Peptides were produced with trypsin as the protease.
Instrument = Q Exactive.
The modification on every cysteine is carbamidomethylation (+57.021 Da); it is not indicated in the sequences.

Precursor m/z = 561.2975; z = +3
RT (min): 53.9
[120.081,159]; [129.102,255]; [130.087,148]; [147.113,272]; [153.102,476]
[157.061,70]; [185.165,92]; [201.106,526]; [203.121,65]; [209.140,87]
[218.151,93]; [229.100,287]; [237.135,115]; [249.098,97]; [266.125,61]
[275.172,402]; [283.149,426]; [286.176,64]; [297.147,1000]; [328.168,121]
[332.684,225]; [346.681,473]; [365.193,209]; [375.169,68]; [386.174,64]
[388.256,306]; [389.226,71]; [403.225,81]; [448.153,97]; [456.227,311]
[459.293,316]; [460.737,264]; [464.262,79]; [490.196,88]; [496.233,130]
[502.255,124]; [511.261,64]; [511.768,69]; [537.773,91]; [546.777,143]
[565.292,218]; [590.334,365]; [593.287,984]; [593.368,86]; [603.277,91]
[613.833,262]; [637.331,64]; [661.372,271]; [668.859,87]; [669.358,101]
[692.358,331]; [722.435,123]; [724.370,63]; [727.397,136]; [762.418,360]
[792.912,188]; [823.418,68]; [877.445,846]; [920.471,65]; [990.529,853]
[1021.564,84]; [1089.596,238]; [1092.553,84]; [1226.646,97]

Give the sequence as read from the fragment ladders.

Taking the precursor at m/z 561.2975 with its charge of 3+, we get a neutral mass of 1680.871 Da.

y ladder as read from the C-terminus, with water plus a proton (19.018) as the base:
y1 147.113: +128.095 = K
y2 218.151: +71.038 = A
y3 275.172: +57.021 = G
y4 388.256: +113.084 = L/I
y5 459.293: +71.037 = A
y6 590.334: +131.041 = M
y7 661.372: +71.038 = A
y8 762.418: +101.046 = T
y9 877.445: +115.027 = D
y10 990.529: +113.084 = L/I
y11 1089.596: +99.067 = V
y12 1226.646: +137.050 = H
What remains between the final y ion and the whole peptide (MH+)? 455.23 = a stretch that the mass alone does not identify

b series, read from the N-terminus, starting from a proton (1.007):
b2 229.100: +228.093 = tentatively D + L/I, or E + V, or M + P, or N + N, order unknown
b3 328.168: +99.068 = V
b4 456.227: +128.059 = Q
b5 593.287: +137.060 = H
b6 692.358: +99.071 = V
b8 920.471: +228.113 = tentatively D + L/I, or E + V, or M + P, order unknown
b10 1092.553: +172.082 = tentatively A + T, order unknown

Together the steps give [228.093 Da]VQHVLDTAMALGAK, with each open stretch written as its mass. L = Leu or Ile.

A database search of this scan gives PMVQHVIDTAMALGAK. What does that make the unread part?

228.093 Da is PM, whose residues add up to 228.093.
The peptide's calculated mass is 1680.869 Da.

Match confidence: 99%
Peak assignments:
  129.102 y1-H2O+
  130.087 y1-NH3+
  147.113 y1+
  201.106 a2+
  209.140 int. HV-CO
  218.151 y2+
  229.100 b2+
  237.135 int. HV
  266.125 int. QH
  275.172 y3+
  297.147 b5++
  328.168 b3+
  346.681 b6++
  365.193 int. VQH
  375.169 int. TAMA
  388.256 y4+
  403.225 b7++
  456.227 b4+
  459.293 y5+
  460.737 b8++
  464.262 int. VQHV
  496.233 int. MVQH
  502.255 b9-H2O++
  511.261 b9++
  511.768 b9++ isotope
  537.773 b10-H2O++
  546.777 b10++
  565.292 a5+
  590.334 y6+
  593.287 b5+
  613.833 y12++
  661.372 y7+
  668.859 y13-H2O++
  669.358 y13-H2O++ isotope
  692.358 b6+
  727.397 y14++
  762.418 y8+
  792.912 y15++
  877.445 y9+
  920.471 b8+
  990.529 y10+
  1089.596 y11+
  1092.553 b10+
  1226.646 y12+